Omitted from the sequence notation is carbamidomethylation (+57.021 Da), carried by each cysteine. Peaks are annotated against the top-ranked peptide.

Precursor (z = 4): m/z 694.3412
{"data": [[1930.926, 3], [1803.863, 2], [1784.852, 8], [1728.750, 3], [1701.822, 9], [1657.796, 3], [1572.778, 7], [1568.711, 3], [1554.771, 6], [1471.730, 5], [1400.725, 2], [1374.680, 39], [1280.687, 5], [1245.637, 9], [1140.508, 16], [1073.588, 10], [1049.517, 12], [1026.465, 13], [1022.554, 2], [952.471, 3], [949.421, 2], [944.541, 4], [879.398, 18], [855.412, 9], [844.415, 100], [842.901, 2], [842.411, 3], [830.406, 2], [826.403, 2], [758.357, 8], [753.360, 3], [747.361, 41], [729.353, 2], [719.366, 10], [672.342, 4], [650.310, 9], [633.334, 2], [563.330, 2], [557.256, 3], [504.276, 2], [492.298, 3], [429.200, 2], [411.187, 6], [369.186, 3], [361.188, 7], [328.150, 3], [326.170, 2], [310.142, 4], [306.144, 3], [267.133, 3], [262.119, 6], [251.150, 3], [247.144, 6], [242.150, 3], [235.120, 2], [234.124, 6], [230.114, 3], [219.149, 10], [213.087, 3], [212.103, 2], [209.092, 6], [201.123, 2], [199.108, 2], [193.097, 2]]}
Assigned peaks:
m/z 650.31: y6
m/z 747.36: y7
m/z 844.42: y8
m/z 1049.52: b9
m/z 1245.64: b11
m/z 1374.68: b12
m/z 1471.73: b13
m/z 1572.78: b14
m/z 1701.82: b15
m/z 1930.93: b17
m/z 729.35: y7-H2O
m/z 826.40: y8-H2O
m/z 411.19: b7-H2O^2
m/z 1554.77: b14-H2O
m/z 842.41: b15-H2O^2
m/z 842.90: b15-NH3^2
m/z 1784.85: b16-H2O
m/z 199.11: int(PT)
m/z 212.10: int(TQ-H2O)
m/z 213.09: int(DP)
m/z 230.11: int(TQ)
m/z 235.12: int(PH)
m/z 326.17: int(PVE)
m/z 328.15: int(EPT)
m/z 429.20: int(PTET)
m/z 557.26: int(PTETQ)
Best candidate: ADDPHFRPLPVEPTETQPPSAETSR, fairly high, 90%
Modified residues: none | Elemental formula: C120H184N34O42 | Calculated mass: 2773.3307 Da | Precursor mass error: +1.8 ppm | Intensity explained: 59% | Backbone bonds with an ion: 9 of 24 | From protein: Rab effector Noc2 (Rph3al, Q768S4) | Residues: 172-196 | Organism: Mus musculus | Neutral mass: 2773.336 Da | Order taken from the database: A1-L9, P10-V11, T16-Q17, S20-R25

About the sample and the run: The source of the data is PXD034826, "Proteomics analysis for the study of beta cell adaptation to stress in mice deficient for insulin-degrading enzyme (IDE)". Sample: Mus musculus. Islets (~100 per mouse) lysed in RIPA, ethanol-precipitated, reduced/alkylated (TCEP/CAA), trypsin digested; nanoLC on 50 cm C18 column, 180 min gradient, Q Exactive Plus, top-10 data-dependent HCD, triplicate injections. Conditions of this sample: strain: NOD; material: pancreatic islets. Proteolytic enzyme: trypsin. Fragment m/z values are singly charged equivalents where a charge could be assigned, and as recorded otherwise.